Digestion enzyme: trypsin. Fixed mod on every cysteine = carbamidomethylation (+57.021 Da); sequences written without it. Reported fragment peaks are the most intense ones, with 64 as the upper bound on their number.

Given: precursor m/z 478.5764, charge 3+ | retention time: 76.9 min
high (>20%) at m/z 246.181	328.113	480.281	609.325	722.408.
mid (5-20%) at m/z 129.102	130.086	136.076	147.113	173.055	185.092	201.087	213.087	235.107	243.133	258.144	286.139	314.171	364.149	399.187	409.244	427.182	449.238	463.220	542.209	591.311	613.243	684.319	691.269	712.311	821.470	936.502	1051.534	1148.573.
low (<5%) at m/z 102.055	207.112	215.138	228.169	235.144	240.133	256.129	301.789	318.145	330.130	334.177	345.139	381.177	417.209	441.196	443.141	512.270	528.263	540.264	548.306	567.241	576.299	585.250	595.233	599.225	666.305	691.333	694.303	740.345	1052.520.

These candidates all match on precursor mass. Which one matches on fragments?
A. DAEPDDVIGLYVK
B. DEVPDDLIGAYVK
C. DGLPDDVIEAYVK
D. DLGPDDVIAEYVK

DGLPDDVIEAYVK, labeled C. How many b and y ions does each candidate match? 3 for A, 5 for B, 14 for C and 12 for D.

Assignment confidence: 99%
Marked peaks:
- 328.11: internal-PDD
- 609.33: y5
- 722.41: y6
- 480.28: y4
- 246.18: y2
- 147.11: y1
- 136.08: immonium Y
- 427.18: internal-PDDV
- 364.15: internal-EAY
- 684.32: a7
- 409.24: y3
- 591.31: y5-H2O
- 213.09: internal-PD
- 314.17: internal-IEA
- 1051.53: y9
- 286.14: b3
- 129.10: y1-H2O
- 243.13: internal-IE
- 936.50: y8
- 258.14: a3
- 201.09: internal-EA
- 130.09: y1-NH3
- 613.24: b6
- 235.11: internal-AY
- 1148.57: y10
- 173.06: b2
- 821.47: y7
- 463.22: internal-EAYV
- 712.31: b7
- 185.09: internal-PD-CO
- 215.14: internal-IE-CO
- 102.06: immonium E
- 595.23: b6-H2O
- 585.25: a6
- 540.26: internal-PDDVI
- 228.17: y2-H2O
- 694.30: b7-H2O
- 441.20: internal-LPDD
- 207.11: internal-AY-CO
- 334.18: internal-AYV
- 330.13: internal-DDV